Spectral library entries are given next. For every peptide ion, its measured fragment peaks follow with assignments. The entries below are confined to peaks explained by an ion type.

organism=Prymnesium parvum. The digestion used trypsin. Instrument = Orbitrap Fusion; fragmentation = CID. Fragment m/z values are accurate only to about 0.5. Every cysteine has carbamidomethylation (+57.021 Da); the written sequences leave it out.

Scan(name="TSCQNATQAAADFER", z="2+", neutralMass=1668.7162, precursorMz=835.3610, peakList=[(451.2, 15, "y3"), (566.3, 56, "y4"), (637.2, 37, "y5"), (644.4, 19, "b6-H2O"), (708.4, 46, "y6"), (741.4, 17, "y13 2+"), (745.2, 18, "b7-H2O"), (762.4, 30, "y7-NH3"), (779.6, 48, "y7"), (825.9, 100, "p-H2O 2+"), (907.4, 38, "y8"), (1104.5, 16, "b11"), (1175.6, 16, "y11-H2O")])
ID confidence: 0.99

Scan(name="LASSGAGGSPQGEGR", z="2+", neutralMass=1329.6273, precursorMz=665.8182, peakList=[(232.2, 17, "y2"), (272.1, 13, "b3"), (418.2, 10, "y4"), (423.2, 99, "y9 2+"), (469.2, 25, "b6-H2O"), (487.3, 22, "b6"), (583.3, 13, "b8-H2O"), (601.2, 32, "b8"), (643.3, 96, "y6"), (656.9, 59, "p-H2O 2+"), (730.4, 16, "y7"), (787.5, 19, "y8"), (844.4, 100, "y9"), (915.5, 19, "y10"), (972.5, 23, "y11"), (1099.4, 10, "b13")])
ID confidence: 0.99

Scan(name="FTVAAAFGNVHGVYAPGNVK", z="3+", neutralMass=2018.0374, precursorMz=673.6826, peakList=[(221.1, 10, "a2"), (231.2, 15, "b2-H2O"), (249.1, 12, "b2"), (330.3, 36, "b3-H2O"), (348.1, 7, "b3"), (391.2, 10, "a4"), (419.2, 20, "b4"), (420.3, 5, "b4 13C"), (472.2, 23, "b5-H2O"), (473.2, 10, "b5-H2O 13C"), (490.3, 16, "b5"), (491.2, 5, "b5 13C"), (514.3, 7, "y5"), (543.3, 23, "b6-H2O"), (544.2, 11, "b6-H2O 13C"), (561.3, 14, "b6"), (585.4, 7, "y6"), (636.8, 9, "b13 2+"), (656.3, 47, "y13 2+"), (668.0, 12, "p-H2O 3+"), (708.4, 11, "b7"), (729.8, 39, "y14 2+"), (748.4, 20, "y7"), (749.4, 5, "y7 13C"), (765.9, 100, "y15 2+"), (801.4, 84, "y16 2+"), (836.4, 29, "y17 2+"), (885.9, 18, "y18 2+")])
ID confidence: 0.99

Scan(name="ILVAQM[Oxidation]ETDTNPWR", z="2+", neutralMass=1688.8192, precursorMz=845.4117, peakList=[(361.3, 10, "y2"), (458.2, 100, "y3"), (459.3, 21, "y3 13C"), (572.3, 35, "y4"), (673.4, 17, "y5"), (682.7, 34, "y11 2+"), (732.3, 34, "y12 2+"), (788.4, 22, "y6"), (789.4, 10, "y6 13C"), (801.6, 18, "b7"), (802.6, 10, "b7 13C"), (836.4, 43, "p-H2O 2+"), (889.4, 23, "y7"), (890.3, 11, "y7 13C"), (902.4, 15, "b8"), (1017.5, 24, "b9"), (1118.6, 17, "b10"), (1165.5, 37, "y9"), (1214.6, 22, "b11-H2O"), (1232.7, 34, "b11"), (1233.8, 9, "b11 13C"), (1293.6, 21, "y10"), (1294.4, 12, "y10 13C"), (1364.5, 22, "y11")])
ID confidence: 0.99